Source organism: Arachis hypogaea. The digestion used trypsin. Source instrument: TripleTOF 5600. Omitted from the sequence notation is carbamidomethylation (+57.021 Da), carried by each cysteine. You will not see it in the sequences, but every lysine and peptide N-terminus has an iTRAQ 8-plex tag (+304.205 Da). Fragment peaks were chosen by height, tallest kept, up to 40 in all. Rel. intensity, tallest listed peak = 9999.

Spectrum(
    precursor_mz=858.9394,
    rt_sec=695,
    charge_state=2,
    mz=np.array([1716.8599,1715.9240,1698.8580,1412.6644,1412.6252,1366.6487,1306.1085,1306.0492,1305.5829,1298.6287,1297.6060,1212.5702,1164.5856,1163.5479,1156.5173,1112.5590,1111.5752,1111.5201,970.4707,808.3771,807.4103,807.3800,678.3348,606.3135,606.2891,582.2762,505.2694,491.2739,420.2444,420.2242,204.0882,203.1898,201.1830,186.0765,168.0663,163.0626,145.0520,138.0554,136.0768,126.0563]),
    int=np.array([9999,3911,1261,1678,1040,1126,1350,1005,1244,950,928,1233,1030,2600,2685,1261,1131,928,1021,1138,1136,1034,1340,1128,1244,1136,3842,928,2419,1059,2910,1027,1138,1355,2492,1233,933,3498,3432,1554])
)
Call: DADGFSTVDSSGVR
Match probability: 0.90
Calculated monoisotopic mass: 1715.8269 Da
Share of listed intensity explained: 16%
Backbone bonds with an ion: 4 of 13
Interpreted peaks: 505.2694 -> y5 | 1111.5201 -> y11 | 1297.6060 -> y13 | 420.2444 -> b1 | 491.2739 -> b2 | 606.3135 -> b3 | 1212.5702 -> b9